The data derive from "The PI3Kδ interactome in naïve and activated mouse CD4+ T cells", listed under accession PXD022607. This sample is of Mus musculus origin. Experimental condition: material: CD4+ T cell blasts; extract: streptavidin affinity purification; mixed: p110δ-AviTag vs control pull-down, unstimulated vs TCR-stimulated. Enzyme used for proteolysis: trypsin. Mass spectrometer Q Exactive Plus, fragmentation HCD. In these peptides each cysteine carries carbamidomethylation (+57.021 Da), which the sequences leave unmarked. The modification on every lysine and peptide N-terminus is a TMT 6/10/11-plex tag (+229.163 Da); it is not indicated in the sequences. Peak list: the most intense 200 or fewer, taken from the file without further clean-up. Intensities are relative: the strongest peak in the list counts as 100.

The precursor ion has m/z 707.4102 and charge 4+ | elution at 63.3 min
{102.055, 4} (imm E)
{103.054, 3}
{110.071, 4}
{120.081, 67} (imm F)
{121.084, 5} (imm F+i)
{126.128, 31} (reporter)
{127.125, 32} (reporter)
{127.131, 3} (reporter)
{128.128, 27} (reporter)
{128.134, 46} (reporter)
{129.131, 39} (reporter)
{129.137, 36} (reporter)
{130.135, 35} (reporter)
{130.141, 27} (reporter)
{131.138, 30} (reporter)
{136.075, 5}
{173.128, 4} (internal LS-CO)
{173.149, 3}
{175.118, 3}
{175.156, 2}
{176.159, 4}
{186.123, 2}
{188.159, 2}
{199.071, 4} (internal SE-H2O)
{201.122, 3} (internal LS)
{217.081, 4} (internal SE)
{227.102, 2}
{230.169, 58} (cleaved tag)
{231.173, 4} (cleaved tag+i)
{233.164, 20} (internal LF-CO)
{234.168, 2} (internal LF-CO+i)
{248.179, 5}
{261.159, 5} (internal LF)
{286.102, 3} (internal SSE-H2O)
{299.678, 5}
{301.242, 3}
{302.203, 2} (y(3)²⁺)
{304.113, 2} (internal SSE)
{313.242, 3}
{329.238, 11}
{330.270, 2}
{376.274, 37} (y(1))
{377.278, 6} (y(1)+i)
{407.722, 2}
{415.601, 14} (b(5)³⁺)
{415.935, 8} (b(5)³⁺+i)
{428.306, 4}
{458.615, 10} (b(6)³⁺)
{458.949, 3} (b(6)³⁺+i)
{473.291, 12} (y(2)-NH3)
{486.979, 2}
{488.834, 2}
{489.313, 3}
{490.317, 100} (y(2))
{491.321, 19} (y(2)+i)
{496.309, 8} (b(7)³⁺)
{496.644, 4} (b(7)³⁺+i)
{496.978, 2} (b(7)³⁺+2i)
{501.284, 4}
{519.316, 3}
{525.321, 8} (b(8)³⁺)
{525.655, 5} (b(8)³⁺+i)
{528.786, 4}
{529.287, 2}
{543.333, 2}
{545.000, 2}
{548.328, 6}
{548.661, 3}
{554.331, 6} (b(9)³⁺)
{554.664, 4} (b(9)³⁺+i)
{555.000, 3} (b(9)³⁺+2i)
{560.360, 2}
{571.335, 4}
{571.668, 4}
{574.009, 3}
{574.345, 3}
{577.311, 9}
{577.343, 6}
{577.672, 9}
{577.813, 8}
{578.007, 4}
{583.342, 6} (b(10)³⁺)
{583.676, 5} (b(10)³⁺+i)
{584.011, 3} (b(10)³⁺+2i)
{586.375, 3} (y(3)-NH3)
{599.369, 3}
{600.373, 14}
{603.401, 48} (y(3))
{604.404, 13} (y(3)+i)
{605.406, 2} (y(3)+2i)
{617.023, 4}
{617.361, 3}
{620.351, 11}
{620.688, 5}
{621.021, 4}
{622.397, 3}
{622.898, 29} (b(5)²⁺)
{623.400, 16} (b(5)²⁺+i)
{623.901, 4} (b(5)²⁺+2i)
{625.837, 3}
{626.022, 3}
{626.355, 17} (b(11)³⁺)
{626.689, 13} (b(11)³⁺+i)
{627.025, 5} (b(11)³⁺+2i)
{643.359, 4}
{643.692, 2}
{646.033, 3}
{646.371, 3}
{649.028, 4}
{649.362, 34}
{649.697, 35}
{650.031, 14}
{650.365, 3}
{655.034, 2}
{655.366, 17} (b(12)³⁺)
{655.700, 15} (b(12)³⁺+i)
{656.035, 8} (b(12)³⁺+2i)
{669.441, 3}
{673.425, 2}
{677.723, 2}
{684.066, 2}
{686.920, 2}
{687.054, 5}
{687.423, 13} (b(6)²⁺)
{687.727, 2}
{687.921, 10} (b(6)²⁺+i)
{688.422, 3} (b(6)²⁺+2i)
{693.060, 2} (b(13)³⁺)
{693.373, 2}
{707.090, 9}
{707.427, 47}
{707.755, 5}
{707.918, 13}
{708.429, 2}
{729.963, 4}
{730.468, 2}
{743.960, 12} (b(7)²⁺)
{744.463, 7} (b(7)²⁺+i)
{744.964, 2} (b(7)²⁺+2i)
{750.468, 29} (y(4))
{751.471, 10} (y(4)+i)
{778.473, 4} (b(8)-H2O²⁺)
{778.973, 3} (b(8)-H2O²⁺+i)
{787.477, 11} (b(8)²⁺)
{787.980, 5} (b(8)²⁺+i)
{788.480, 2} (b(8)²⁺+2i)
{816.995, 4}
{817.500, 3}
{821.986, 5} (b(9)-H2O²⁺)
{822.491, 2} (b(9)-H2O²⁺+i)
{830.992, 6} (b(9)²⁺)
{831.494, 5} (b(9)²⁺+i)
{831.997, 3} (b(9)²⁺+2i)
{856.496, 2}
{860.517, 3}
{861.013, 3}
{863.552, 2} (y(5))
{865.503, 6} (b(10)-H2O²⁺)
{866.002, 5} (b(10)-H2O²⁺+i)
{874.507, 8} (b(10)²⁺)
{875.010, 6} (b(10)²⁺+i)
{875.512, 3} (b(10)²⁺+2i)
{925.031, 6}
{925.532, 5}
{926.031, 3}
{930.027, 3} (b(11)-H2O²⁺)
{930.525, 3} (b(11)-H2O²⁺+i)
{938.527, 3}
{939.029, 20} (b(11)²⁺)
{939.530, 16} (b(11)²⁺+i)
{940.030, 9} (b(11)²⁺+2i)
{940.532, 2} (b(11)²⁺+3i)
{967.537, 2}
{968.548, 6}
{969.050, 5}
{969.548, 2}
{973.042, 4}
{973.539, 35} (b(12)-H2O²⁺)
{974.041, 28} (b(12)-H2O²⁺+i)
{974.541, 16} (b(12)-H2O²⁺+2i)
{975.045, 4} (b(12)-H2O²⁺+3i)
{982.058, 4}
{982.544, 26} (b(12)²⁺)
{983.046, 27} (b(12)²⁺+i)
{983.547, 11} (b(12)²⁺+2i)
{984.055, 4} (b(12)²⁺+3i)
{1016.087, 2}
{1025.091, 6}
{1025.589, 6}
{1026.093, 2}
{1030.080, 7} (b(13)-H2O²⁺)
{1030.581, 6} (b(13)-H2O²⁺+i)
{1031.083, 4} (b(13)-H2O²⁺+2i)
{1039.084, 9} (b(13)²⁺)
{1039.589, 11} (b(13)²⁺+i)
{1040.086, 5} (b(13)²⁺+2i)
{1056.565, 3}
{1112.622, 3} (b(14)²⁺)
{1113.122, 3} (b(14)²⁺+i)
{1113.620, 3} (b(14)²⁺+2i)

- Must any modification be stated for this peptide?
  The answer is no.

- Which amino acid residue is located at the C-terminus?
  K (lysine).

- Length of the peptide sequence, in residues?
  Number of residues: 17.

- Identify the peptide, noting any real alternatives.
  KKGQDELSSSESLFINK
Match confidence: 99%

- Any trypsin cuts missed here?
  n = 2; after K1 and K2.

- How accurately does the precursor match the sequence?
  The expected m/z is 707.4150, making the error -6.8 ppm.

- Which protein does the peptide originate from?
  Myeloid cell nuclear differentiation antigen-like protein (Mndal, D0QMC3), residues 102 to 118 (other genes whose proteins hold it: 3).

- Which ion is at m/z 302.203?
  It is y(3)²⁺ at m/z 302.203: the last 3 residues (INK), charge 2+.